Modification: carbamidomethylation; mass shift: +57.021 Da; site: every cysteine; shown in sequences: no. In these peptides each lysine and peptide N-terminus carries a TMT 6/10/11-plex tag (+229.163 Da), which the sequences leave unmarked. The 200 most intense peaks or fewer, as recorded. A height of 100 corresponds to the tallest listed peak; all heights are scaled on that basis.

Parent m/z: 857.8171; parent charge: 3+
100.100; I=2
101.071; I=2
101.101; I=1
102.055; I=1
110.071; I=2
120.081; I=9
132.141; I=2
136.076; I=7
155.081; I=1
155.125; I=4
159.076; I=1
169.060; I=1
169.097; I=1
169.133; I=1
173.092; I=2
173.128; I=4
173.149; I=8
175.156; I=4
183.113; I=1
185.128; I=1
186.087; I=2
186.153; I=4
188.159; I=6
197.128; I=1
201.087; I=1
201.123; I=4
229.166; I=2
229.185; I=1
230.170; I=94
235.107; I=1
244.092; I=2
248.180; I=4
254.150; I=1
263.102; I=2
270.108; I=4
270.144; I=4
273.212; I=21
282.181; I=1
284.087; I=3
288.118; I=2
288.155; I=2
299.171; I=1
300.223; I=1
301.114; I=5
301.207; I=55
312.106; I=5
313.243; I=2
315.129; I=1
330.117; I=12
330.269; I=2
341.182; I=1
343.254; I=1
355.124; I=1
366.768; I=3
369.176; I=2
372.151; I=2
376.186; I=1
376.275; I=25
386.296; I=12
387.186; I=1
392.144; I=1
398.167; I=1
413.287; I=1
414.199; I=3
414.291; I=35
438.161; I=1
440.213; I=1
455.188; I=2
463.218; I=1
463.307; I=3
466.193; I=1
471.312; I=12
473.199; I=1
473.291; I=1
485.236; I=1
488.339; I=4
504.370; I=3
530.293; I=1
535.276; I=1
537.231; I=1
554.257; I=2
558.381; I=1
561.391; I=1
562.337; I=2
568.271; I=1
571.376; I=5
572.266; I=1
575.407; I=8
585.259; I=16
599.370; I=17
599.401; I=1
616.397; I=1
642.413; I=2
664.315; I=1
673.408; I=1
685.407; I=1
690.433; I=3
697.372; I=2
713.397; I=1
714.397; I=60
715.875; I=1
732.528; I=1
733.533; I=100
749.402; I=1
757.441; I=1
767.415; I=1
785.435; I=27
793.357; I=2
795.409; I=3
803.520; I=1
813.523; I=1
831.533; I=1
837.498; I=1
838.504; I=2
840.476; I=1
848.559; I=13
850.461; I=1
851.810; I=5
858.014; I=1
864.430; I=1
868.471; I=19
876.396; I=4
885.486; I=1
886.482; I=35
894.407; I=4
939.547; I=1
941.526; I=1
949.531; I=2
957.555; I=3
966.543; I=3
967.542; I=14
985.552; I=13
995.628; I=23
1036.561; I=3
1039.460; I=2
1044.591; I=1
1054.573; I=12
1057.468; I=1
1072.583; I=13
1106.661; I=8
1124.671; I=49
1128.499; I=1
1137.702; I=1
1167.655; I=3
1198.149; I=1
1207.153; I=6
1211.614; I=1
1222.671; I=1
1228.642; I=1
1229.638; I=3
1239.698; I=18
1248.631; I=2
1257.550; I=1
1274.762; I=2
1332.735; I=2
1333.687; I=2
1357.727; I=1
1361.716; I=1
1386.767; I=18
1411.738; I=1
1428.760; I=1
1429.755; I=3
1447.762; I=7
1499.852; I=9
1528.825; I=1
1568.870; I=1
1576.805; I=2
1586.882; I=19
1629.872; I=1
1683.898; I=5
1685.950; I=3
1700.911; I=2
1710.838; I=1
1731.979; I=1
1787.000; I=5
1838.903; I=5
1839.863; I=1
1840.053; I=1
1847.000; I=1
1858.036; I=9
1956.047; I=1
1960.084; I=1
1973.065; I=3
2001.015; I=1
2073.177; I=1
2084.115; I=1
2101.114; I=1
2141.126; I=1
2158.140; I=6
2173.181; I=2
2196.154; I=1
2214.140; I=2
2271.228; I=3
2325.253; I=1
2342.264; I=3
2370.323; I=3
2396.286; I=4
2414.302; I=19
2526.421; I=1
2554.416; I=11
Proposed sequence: AIGQDATVSLFDEFDKK
Reliability: near certain, 99%
Molecular formula: C108[13C]12H190N23[15N]3O35 | Monoisotopic mass: 2570.4201 Da | Precursor error: +3.7 ppm | Backbone bonds with an ion: 16 of 16 | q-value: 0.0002 | Neutral mass: 2570.429 Da
Matched peaks: 101.071 [immonium Q], 102.055 [immonium E], 120.081 [immonium F], 155.081 [internal AT-H2O], 173.092 [internal AT], 173.128 [internal TV-CO], 183.113 [internal TV-H2O], 186.087 [internal GQ], 201.123 [internal TV], 230.170 [intact tag], 235.107 [internal FD-CO], 244.092 [internal QD], 263.102 [internal FD], 270.108 [internal DAT-H2O], 270.144 [internal TVS-H2O], 273.212 [a1], 288.118 [internal DAT], 288.155 [internal TVS], 299.171 [internal IGQ], 301.114 [internal GQD], 301.207 [b1], 315.129 [internal QDA], 372.151 [internal GQDA], 376.186 [internal LFD], 376.275 [y1], 386.296 [a2], 387.186 [internal DATV], 392.144 [internal FDE], 414.199 [internal IGQD], 414.291 [b2], 463.218 [internal SLFD], 471.312 [b3], 473.291 [internal DK], 571.376 [a4], 599.370 [b4], 697.372 [b5-NH3], 714.397 [b5], 733.533 [y2], 749.402 [internal EFDK], 757.441 [a6], 785.435 [b6], 831.533 [y3-NH3], 848.559 [y3], 851.810 [p-H2O 3+], 868.471 [b7-H2O], 885.486 [y11-NH3 2+], 886.482 [b7], 957.555 [a8], 967.542 [b8-H2O], 985.552 [b8], 995.628 [y4], 1044.591 [a9], 1054.573 [b9-H2O], 1072.583 [b9], 1106.661 [y5-H2O], 1124.671 [y5], 1167.655 [b10-H2O], 1222.671 [y6-NH3], 1239.698 [y6], 1332.735 [b11], 1386.767 [y7], 1429.755 [b12-H2O], 1447.762 [b12], 1499.852 [y8], 1568.870 [y9-H2O], 1576.805 [b13], 1586.882 [y9], 1685.950 [y10], 1787.000 [y11], 1838.903 [b15], 1858.036 [y12], 1956.047 [y13-NH3], 1973.065 [y13], 2101.114 [y14], 2141.126 [y15-NH3], 2158.140 [y15], 2196.154 [b16], 2271.228 [y16]

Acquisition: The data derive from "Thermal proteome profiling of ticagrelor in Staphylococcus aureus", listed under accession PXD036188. Species: Staphylococcus aureus. Sample details: tmt mix: ticagrelor doses and temperatures (2D thermal proteome profiling). Peptides were generated by digestion with trypsin. Mass spectrometer used: Q Exactive.